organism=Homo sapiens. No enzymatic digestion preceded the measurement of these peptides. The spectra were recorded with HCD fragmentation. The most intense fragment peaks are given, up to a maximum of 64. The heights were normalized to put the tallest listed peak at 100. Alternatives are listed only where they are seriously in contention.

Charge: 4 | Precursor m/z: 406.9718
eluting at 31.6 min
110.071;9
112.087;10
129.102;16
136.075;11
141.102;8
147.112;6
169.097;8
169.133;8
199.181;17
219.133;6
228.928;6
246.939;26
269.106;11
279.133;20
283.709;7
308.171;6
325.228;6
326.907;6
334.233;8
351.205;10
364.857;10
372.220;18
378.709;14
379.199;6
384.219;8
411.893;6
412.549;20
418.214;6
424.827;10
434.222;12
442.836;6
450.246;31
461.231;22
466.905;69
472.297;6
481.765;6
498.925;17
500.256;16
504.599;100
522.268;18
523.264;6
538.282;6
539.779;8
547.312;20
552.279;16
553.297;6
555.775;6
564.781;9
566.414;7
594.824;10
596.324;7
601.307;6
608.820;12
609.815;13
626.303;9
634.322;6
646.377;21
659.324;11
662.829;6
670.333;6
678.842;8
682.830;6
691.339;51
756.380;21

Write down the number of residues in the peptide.
Residue count: 14.

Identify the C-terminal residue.
Residue: tyrosine (Y).

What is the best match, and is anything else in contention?
IIGGRESRPHSRPY
Reliability: very high, 99%

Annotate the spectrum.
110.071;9 [immonium H]
112.087;10 [immonium R-NH3]
129.102;16 [?]
136.075;11 [immonium Y]
141.102;8 [?]
147.112;6 [?]
169.097;8 [?]
169.133;8 [?]
199.181;17 [a2]
219.133;6 [?]
228.928;6 [?]
246.939;26 [?]
269.106;11 [?]
279.133;20 [y2]
283.709;7 [?]
308.171;6 [?]
325.228;6 [?]
326.907;6 [?]
334.233;8 [?]
351.205;10 [?]
364.857;10 [?]
372.220;18 [?]
378.709;14 [?]
379.199;6 [?]
384.219;8 [?]
411.893;6 [?]
412.549;20 [?]
418.214;6 [?]
424.827;10 [?]
434.222;12 [?]
442.836;6 [?]
450.246;31 [?]
461.231;22 [?]
466.905;69 [y12(3+)]
472.297;6 [?]
481.765;6 [?]
498.925;17 [?]
500.256;16 [y8(2+)]
504.599;100 [y13(3+)]
522.268;18 [y4]
523.264;6 [?]
538.282;6 [?]
539.779;8 [?]
547.312;20 [?]
552.279;16 [?]
553.297;6 [?]
555.775;6 [y9-H2O(2+)]
564.781;9 [y9(2+)]
566.414;7 [?]
594.824;10 [?]
596.324;7 [?]
601.307;6 [?]
608.820;12 [?]
609.815;13 [?]
626.303;9 [?]
634.322;6 [y10-NH3(2+)]
646.377;21 [?]
659.324;11 [y5]
662.829;6 [y11-NH3(2+)]
670.333;6 [?]
678.842;8 [?]
682.830;6 [?]
691.339;51 [y12-NH3(2+)]
756.380;21 [y6]

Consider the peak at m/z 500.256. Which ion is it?
At m/z 500.256: y8(2+), corresponding to the last 8 residues (SRPHSRPY), charge 2+.

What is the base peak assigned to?
That peak, m/z 504.599, is y13(3+): the last 13 residues (IGGRESRPHSRPY), charge 3+.

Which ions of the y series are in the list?
y2, y4, y5, y6, y8, y9, y12 and y13.

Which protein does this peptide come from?
Cathepsin G (CTSG, P08311), residues 21 to 34.